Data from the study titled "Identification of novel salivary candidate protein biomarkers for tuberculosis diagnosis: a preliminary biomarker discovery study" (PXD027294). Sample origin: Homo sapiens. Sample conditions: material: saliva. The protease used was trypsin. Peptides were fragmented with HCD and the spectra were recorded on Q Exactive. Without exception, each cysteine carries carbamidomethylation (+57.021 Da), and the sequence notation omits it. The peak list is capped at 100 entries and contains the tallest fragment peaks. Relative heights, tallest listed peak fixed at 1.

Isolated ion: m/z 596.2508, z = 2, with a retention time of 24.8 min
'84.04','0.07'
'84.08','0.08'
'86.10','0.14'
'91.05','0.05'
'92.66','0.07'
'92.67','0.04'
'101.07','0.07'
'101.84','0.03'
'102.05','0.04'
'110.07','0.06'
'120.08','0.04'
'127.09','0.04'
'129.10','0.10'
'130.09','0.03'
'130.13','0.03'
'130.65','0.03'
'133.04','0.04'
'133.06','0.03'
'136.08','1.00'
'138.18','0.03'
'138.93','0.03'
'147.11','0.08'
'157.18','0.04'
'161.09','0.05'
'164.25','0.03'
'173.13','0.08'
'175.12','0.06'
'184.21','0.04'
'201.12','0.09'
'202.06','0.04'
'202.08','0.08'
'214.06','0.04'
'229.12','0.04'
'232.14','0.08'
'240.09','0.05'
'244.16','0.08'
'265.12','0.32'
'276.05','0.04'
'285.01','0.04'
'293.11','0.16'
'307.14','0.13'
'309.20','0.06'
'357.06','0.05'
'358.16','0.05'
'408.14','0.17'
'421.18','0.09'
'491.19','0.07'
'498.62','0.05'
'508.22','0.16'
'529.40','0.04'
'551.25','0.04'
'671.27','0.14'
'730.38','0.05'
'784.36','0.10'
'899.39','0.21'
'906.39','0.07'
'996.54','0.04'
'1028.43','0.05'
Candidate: YEDLYSNCK, 99%
PTMs: only the fixed ones | Molecular formula: C51H74N12O19S | Calculated mass: 1190.4914 Da | Error: -3.6 ppm | Intensity explained: 67% | Bonds covered: 8 of 8 | Protein match: Cysteine-rich secretory protein 3 (CRISP3, P54108) | Protein's organism: Homo sapiens | Precursor neutral mass: 1190.487 Da | Stretches of unproven order: none
Assigned peaks: 84.04: imm. E-H2O; 84.08: imm. K-NH3; 86.10: imm. L/I; 102.05: imm. E; 129.10: y1-H2O+; 130.09: y1-NH3+; 133.04: imm. C(cam); 136.08: imm. Y; 147.11: y1+; 201.12: int(DL-CO); 229.12: int(DL); 265.12: a2+; 293.11: b2+; 307.14: y2+; 358.16: int(EDL); 408.14: b3+; 421.18: y3+; 491.19: y4-NH3+; 508.22: y4+; 671.27: y5+; 784.36: y6+; 899.39: y7+; 1028.43: y8+